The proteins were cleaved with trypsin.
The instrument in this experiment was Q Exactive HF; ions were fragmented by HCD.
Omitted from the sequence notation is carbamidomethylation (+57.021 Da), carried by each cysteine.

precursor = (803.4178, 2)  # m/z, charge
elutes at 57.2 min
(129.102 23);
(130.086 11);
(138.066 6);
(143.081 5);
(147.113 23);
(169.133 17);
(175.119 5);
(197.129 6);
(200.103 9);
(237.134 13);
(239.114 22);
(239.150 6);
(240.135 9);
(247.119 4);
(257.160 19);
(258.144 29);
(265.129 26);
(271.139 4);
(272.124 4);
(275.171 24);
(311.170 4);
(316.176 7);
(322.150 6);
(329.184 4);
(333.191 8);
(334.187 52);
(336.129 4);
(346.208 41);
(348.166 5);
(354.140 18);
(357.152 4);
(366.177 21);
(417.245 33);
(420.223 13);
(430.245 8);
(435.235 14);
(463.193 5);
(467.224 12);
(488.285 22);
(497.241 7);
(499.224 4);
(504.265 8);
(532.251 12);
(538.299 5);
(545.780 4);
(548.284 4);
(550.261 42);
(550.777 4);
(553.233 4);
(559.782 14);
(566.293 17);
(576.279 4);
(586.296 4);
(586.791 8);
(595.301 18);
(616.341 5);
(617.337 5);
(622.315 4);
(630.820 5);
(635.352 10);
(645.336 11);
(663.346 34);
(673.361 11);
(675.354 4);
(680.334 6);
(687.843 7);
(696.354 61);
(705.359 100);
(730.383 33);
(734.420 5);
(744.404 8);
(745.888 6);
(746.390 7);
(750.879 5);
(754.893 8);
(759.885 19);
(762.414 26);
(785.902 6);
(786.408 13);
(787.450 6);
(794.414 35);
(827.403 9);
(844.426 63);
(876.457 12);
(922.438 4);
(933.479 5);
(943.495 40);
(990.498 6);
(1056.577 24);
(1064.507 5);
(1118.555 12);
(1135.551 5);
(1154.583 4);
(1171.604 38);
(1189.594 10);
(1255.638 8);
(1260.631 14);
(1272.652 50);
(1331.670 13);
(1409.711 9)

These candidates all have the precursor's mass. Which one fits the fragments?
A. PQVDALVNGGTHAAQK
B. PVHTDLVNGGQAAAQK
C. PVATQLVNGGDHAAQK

B fits best. Matched ions (b and y): 10 for A, 32 for B and 13 for C.

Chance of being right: 0.99
Fragment ions: y_1-H2O 129.10, y_1-NH3 130.09, int AA 143.08, y_1 147.11, a_2 169.13, b_2 197.13, int QA 200.10, int VH 237.13, int HT 239.11, y_2-H2O 257.16, y_2-NH3 258.14, int VNG 271.14, y_2 275.17, b_3-H2O 316.18, y_3-NH3 329.18, b_3 334.19, int HTD-H2O 336.13, y_3 346.21, int HTD 354.14, int NGGQ 357.15, y_4 417.25, b_4 435.24, int HTDL 467.22, y_5 488.29, b_5-H2O 532.25, b_5 550.26, b_11-H2O^2 550.78, b_11^2 559.78, b_12-NH3^2 586.79, b_12^2 595.30, y_6 616.34, b_13^2 630.82, a_6 635.35, b_6-H2O 645.34, b_6 663.35, y_7 673.36, y_14-H2O^2 696.35, y_14^2 705.36, y_8 730.38, a_7 734.42, b_7-H2O 744.40, y_15-H2O^2 745.89, y_15-H2O^2 iso1 746.39, y_15^2 754.89, b_7 762.41, p-H2O^2 794.41, y_9-NH3 827.40, y_9 844.43, b_8 876.46, b_9 933.48, y_10 943.50, b_10 990.50, y_11 1056.58, b_11 1118.56, y_12-NH3 1154.58, y_12 1171.60, b_12 1189.59, b_13 1260.63, y_13 1272.65, b_14 1331.67, y_14 1409.71